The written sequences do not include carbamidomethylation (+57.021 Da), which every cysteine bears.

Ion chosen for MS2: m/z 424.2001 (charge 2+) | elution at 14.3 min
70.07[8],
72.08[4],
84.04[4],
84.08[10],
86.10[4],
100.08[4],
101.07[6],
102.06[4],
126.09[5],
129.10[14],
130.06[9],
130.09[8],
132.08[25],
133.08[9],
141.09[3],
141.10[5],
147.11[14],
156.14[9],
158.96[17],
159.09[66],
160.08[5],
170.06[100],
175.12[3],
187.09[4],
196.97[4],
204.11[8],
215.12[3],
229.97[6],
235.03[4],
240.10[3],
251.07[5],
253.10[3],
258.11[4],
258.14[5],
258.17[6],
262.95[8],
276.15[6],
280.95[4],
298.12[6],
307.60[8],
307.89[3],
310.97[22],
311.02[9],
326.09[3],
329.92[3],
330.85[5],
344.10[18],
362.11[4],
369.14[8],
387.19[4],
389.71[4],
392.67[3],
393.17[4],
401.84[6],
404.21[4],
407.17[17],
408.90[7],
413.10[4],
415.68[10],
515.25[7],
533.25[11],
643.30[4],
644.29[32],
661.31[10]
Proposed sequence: WQEGAEK, 99%
Mods: none | Matched intensity: 37% | Cleavages seen: 5 of 6 | Source protein: Inactive rhomboid protein 2 (Rhbdf2, Q80WQ6) | Residues: 68-74 | Organism: Mus musculus | Order taken from the database: G4-A5
Fragment matches: imm. E-H2O 84.04; imm. K-NH3 84.08; imm. Q 101.07; imm. E 102.06; y1-H2O 129.10; y1-NH3 130.09; y1 147.11; imm. W 159.09; EGA-H2O internal 240.10; EGA internal 258.11; y2-H2O 258.14; y2 276.15; b2-NH3 298.12; y4-NH3 387.19; y4 404.21; precursor-NH3²⁺ 415.68; y5-H2O 515.25; y5 533.25; y6-H2O 643.30; y6-NH3 644.29; y6 661.31

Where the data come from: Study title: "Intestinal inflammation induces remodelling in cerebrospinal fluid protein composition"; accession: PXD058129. Sample organism: Mus musculus. Experimental condition: material: cerebrospinal fluid; extract: ENRICH-iST bead enrichment. The digesting enzyme was trypsin. The spectra were recorded on Q Exactive.